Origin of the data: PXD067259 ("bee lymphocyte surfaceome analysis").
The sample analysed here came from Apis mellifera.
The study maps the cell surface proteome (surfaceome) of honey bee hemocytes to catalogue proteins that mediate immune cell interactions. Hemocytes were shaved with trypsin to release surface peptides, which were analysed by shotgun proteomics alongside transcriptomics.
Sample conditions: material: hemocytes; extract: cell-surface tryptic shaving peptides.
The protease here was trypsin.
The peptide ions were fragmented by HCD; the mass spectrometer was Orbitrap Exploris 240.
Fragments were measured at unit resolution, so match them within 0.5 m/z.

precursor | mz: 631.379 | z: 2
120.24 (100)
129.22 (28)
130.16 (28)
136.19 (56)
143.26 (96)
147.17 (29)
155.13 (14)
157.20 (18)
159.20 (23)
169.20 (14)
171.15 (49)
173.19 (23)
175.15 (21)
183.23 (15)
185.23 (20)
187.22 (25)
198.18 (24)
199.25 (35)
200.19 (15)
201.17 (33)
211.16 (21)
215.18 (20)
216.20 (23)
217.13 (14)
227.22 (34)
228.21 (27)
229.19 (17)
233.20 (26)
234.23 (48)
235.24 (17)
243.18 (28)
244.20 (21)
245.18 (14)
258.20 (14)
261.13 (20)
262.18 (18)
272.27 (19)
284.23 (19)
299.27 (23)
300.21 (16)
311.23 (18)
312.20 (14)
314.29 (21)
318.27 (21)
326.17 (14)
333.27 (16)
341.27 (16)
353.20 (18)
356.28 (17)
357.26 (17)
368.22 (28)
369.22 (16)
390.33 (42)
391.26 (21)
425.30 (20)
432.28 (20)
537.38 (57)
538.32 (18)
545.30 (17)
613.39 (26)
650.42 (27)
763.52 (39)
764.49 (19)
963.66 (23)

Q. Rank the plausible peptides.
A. GLQSILLFGVSK (high)

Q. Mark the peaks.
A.
immonium F: 120.24
a2+: 143.26
y1+: 147.17
b2+: 171.15
y2-H2O+: 216.20
y2+: 234.23
b3+: 299.27
y3+: 333.27
b4-H2O+: 368.22
y4+: 390.33
y5+: 537.38
y5+ isotope: 538.32
y6+: 650.42
y7+: 763.52
y7+ isotope: 764.49
y9+: 963.66

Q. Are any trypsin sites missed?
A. Zero missed sites.

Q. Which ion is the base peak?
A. m/z 120.24 corresponds to immonium F, i.e. the immonium ion of phenylalanine.

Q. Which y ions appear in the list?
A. y1, y2, y3, y4, y5, y6, y7 and y9.

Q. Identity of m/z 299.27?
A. The ion b3+ accounts for m/z 299.27: the first 3 residues (GLQ), charge 1+.